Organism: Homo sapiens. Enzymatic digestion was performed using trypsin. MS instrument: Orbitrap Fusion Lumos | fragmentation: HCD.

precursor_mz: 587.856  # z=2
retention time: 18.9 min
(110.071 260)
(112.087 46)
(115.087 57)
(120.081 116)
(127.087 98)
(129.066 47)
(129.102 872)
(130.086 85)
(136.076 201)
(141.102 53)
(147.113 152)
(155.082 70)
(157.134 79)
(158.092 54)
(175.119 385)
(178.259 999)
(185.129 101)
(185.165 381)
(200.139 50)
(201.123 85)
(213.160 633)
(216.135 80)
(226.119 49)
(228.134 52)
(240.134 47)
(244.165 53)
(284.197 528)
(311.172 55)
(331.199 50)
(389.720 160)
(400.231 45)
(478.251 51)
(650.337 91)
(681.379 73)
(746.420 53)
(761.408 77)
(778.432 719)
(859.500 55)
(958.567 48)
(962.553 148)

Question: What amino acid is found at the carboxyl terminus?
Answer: K, that is, lysine.

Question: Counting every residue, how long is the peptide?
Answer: A total of 11 residues.

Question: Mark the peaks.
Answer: 110.071 = imm(H) | 112.087 = imm(R-NH3) | 127.087 = GP-CO internal | 129.102 = y(1)-H2O+ | 130.086 = y(1)-NH3+ | 147.113 = y(1)+ | 155.082 = GP internal | 157.134 = LA-CO internal | 185.129 = LA internal | 185.165 = a(2)+ | 213.160 = b(2)+ | 244.165 = y(2)+ | 284.197 = b(3)+ | 389.720 = y(7)++ | 478.251 = PSHR internal | 681.379 = y(6)+ | 761.408 = y(7)-NH3+ | 778.432 = y(7)+ | 962.553 = y(9)+

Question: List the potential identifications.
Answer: VLALPSHRGPK
Probability correct: 0.99

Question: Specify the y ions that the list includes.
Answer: y1, y2, y6, y7 and y9.